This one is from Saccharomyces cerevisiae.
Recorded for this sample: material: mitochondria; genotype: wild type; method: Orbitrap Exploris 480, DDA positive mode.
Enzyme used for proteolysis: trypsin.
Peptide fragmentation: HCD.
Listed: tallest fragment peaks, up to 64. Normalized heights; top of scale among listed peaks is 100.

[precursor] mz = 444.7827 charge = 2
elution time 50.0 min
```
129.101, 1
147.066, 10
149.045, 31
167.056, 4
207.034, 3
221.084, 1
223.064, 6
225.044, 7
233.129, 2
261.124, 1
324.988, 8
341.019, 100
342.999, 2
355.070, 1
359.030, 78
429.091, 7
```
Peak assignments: no assignments
Best candidate: unknown